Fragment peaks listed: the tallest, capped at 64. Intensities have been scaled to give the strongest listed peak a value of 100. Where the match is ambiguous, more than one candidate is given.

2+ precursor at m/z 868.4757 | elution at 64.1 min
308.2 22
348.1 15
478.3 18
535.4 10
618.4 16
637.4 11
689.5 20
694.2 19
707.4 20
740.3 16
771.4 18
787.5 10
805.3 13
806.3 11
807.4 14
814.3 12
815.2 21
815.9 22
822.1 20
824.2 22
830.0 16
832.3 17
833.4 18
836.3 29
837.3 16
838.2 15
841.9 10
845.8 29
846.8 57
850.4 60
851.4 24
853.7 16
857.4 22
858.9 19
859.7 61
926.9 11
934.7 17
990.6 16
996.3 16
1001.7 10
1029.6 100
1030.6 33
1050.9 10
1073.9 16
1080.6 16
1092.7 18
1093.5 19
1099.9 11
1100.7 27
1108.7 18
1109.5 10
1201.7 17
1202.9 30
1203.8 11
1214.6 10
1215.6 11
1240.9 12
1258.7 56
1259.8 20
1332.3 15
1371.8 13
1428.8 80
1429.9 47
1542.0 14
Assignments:
m/z 833.4: y7
m/z 1029.6: y9
m/z 1100.7: y10
m/z 1201.7: y11
m/z 1258.7: y12
m/z 1371.8: y13
m/z 1428.8: y14
m/z 1542.0: y15
m/z 771.4: y15 2+
m/z 308.2: b2
m/z 478.3: b4
m/z 535.4: b5
m/z 707.4: b7
m/z 990.6: b10
m/z 618.4: b6-H2O
m/z 859.7: precursor-H2O 2+
m/z 1030.6: y9 M+1
m/z 1259.8: y12 M+1
m/z 1429.9: y14 M+1
First choice: (cam)-HLGIGTAPVSTQTLQR
P(correct): 60%
Also possible: H(cam)LGIGTAPVSTQTLQR, probability 25%
These differ only in where the modification sits.
Observed mass: 1734.937 Da

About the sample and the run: Species sampled: Staphylococcus aureus subsp. aureus str. Newman. Conditions of this sample: strain: Newman; material: cells; medium: chemically defined medium without methionine; treatment: methionine addition after methionine deprivation; dose: 10 mM methionine; time: 60 min after methionine addition; method: Orbitrap Elite, label-free. The digestion used trypsin. These are CID spectra. Fragment masses are of low resolution, good to about 0.5 m/z.